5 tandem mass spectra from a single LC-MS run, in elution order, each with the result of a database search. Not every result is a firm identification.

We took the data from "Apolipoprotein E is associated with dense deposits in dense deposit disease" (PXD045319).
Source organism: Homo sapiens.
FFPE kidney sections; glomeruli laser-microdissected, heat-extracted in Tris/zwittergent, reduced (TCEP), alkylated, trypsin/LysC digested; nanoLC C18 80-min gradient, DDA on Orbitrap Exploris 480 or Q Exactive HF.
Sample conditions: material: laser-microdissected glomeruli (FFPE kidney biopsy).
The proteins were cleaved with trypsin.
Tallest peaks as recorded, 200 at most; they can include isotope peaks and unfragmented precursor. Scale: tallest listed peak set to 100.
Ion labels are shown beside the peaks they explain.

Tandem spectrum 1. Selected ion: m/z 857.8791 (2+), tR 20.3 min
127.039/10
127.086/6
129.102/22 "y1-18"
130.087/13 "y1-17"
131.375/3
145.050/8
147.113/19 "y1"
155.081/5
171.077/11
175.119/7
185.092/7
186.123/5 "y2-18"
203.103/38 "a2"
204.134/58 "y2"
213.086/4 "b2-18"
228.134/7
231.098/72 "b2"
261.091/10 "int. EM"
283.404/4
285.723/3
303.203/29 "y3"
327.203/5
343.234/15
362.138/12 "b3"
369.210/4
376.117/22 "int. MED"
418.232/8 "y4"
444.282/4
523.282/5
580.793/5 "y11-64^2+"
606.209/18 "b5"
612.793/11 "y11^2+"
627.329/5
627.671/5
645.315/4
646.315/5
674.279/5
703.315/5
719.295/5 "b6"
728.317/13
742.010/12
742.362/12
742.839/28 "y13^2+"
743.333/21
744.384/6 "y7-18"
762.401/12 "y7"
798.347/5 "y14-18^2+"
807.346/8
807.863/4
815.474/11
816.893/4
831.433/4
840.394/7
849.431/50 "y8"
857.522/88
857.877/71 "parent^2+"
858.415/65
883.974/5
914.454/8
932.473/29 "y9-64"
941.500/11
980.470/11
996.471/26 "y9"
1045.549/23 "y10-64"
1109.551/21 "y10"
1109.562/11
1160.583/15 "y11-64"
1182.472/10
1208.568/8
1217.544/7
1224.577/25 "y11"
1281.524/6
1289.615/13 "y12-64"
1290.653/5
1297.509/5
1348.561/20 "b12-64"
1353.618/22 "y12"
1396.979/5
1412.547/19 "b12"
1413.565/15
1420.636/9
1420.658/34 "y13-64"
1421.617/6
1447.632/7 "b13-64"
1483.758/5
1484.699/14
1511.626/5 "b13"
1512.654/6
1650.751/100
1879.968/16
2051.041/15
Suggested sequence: TEMEDLM[Oxidation]SSK[Methyl]DDVGK
Assignment confidence: favoured
Runners-up: TEMEDLM[Oxidation]SSKD[Methyl]DVGK (outside chance)

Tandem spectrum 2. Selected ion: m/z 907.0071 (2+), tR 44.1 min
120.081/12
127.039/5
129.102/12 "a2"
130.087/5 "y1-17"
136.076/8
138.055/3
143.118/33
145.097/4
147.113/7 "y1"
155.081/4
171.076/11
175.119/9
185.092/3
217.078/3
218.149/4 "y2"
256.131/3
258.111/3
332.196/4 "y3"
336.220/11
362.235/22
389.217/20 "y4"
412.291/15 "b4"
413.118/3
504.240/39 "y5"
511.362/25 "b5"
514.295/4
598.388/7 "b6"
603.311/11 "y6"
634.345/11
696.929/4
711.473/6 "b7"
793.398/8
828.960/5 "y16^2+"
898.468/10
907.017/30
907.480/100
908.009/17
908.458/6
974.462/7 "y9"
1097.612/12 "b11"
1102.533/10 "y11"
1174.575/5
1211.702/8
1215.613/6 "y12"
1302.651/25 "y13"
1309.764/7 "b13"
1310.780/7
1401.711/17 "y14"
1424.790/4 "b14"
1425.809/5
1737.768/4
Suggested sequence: GVK[Methyl]LVSIGAEEIVDGNAK
Assignment confidence: probable

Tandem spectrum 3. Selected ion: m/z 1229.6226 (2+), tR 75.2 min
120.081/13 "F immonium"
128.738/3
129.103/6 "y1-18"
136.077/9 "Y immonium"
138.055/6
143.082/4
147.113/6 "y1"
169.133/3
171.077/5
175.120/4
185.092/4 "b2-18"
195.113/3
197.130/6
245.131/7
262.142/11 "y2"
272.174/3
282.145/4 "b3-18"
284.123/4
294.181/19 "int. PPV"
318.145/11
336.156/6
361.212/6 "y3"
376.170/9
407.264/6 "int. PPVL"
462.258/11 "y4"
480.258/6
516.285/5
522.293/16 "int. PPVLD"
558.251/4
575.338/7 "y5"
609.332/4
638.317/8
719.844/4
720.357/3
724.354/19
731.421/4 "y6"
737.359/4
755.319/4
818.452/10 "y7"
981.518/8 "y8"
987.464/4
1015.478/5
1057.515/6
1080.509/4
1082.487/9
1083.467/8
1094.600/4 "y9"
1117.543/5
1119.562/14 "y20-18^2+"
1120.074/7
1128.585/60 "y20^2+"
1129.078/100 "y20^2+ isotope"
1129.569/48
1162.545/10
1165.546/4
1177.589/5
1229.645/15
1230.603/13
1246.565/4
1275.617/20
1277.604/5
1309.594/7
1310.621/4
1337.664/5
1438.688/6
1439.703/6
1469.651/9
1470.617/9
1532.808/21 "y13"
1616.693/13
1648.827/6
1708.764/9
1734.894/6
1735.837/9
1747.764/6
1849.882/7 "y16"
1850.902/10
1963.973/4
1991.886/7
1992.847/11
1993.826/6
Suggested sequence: TTPPVLDSDGSFFLYSK[Formyl]LTVDK
Assignment confidence: probable

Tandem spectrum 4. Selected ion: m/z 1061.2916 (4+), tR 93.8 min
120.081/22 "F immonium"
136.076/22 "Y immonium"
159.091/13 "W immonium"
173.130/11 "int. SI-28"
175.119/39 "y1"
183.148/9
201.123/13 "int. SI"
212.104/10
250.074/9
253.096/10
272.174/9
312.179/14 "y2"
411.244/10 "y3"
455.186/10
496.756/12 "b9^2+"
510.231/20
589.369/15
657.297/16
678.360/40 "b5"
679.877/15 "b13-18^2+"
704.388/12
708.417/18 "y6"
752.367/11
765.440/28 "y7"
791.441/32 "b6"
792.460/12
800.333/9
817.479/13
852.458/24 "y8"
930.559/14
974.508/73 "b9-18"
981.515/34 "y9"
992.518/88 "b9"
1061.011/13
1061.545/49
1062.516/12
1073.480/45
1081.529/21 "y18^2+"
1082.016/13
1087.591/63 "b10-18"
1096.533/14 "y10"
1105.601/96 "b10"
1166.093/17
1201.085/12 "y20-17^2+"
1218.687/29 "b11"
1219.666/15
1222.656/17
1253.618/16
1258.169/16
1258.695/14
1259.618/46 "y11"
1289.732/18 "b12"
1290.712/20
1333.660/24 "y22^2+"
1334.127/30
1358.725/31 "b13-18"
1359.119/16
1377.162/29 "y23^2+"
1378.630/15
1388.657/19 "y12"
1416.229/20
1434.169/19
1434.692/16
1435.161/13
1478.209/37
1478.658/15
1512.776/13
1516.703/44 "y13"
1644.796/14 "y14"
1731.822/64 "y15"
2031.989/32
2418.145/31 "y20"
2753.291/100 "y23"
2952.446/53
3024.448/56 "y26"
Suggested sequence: K[Methyl]YSVWIGGSILASLSTFQQMWISKQEYDESGPSIVHR
Assignment confidence: probable

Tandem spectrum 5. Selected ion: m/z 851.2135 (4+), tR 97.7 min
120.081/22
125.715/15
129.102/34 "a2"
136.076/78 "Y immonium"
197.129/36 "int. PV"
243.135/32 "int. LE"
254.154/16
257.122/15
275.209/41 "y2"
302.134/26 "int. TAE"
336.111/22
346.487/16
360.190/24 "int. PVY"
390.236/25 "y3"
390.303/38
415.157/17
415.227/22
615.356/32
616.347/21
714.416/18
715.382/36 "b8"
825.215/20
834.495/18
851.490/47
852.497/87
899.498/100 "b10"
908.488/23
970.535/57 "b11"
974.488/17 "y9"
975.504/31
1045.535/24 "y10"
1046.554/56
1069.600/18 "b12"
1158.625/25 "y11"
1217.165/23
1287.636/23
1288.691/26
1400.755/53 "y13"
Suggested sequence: VGAGAPVYLAAVLEYLTAEILELAGNAARDN[Deamidated]KK
Assignment confidence: uncertain
Runners-up: VGAGAPVYLAAVLEYLTAEILELAGNAAR[Deamidated]DNKK (outside chance); VGAGAPVYLAAVLEYLTAEILELAGN[Deamidated]AARDNKK (outside chance)